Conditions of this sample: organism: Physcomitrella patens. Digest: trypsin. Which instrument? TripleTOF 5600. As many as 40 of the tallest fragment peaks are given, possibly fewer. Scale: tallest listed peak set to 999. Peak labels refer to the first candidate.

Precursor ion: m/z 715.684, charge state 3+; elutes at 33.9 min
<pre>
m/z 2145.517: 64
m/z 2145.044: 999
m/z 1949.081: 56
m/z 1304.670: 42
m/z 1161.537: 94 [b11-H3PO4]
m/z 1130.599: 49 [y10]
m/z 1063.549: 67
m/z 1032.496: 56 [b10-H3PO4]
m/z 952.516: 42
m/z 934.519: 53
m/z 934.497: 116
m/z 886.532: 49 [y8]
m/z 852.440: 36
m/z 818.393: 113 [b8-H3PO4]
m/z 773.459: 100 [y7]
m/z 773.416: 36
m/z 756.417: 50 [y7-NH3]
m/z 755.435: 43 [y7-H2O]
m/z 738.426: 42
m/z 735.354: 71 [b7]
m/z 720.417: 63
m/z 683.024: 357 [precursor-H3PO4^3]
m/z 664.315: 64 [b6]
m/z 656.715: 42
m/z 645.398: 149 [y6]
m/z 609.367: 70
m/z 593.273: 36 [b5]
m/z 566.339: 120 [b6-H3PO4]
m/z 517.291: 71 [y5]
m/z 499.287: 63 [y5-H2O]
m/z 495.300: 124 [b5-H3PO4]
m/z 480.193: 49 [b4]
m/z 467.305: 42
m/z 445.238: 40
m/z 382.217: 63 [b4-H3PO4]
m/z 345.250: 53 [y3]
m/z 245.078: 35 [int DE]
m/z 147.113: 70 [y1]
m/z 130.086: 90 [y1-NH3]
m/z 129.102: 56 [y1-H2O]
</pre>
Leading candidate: AART(ph)IAAT(ph)VDEIQKGDVVK (99%)
Modified residues: phosphorylation on T4 and phosphorylation on T8
Matched intensity: 53%
Bond coverage: 11 of 18
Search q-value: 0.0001
Neutral mass: 2144.030 Da
Order taken from the database: A1-T4, T8-V9, D10-E11, G15-D16